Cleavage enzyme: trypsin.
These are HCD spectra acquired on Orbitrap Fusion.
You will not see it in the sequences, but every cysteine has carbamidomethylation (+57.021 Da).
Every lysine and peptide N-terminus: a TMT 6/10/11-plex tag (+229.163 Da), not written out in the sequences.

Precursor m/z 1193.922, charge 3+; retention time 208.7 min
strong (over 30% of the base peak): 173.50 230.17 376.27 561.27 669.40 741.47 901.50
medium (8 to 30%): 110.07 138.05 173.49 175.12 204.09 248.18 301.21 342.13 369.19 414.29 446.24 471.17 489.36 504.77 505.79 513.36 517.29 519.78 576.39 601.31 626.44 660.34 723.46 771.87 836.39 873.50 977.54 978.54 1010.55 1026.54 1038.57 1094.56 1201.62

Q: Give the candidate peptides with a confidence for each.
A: ALVLDCHYPEDEIGQEDEAQSDIFSIK
Estimated confidence: 0.99

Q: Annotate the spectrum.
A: 110.07 [imm H], 230.17 [intact tag], 301.21 [b(1)], 342.13 [internal-PED], 376.27 [y(1)], 414.29 [b(2)], 471.17 [internal-PEDE], 489.36 [y(2)], 513.36 [b(3)], 519.78 [b(7)²⁺], 576.39 [y(3)], 601.31 [b(8)²⁺], 626.44 [b(4)], 723.46 [y(4)], 741.47 [b(5)], 771.87 [b(11)²⁺], 836.39 [b(12)²⁺], 873.50 [a(6)], 901.50 [b(6)], 1201.62 [b(8)]

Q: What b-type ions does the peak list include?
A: b1, b2, b3, b4, b5, b6, b7, b8, b11 and b12.